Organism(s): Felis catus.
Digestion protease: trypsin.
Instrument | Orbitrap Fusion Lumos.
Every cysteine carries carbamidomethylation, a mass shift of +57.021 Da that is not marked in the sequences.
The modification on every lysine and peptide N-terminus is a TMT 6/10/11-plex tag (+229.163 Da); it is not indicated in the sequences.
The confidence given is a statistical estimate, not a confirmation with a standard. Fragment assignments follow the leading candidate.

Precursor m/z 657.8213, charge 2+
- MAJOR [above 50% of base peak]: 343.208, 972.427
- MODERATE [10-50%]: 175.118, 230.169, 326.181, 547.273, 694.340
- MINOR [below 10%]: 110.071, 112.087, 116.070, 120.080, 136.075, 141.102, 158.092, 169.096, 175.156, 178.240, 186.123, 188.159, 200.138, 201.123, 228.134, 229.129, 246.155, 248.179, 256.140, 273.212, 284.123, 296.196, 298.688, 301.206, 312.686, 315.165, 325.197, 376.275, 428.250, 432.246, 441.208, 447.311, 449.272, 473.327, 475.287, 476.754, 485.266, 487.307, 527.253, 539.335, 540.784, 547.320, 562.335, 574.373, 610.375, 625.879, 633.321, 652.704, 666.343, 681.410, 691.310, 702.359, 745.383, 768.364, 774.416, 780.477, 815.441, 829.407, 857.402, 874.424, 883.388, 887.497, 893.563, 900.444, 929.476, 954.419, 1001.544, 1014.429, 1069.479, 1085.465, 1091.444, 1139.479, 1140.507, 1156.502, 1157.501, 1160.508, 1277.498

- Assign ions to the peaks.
  imm R-NH3 (112.087); imm F (120.080); imm Y (136.075); internal PA-CO (141.102); y1-NH3 (158.092); internal PA (169.096); y1 (175.118); y2-NH3 (229.129); intact tag (230.169); y2 (246.155); a1 (273.212); internal DPA (284.123); b1 (301.206); y3-H2O (325.197); y3-NH3 (326.181); y3 (343.208); b2 (432.246); y4-NH3 (441.208); b3 (547.273); a4 (666.343); b4 (694.340); y6 (768.364); a5 (829.407); b5 (857.402); y7 (883.388); b6-H2O (954.419); b6 (972.427); y8 (1014.429); b7 (1069.479); b8 (1140.507)

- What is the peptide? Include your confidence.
  AMDFYDPAR - 99%

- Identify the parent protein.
  3'-phosphoadenosine 5'-phosphosulfate synthase 2 (PAPSS2, A0ABI7WD07), residues 572 to 580.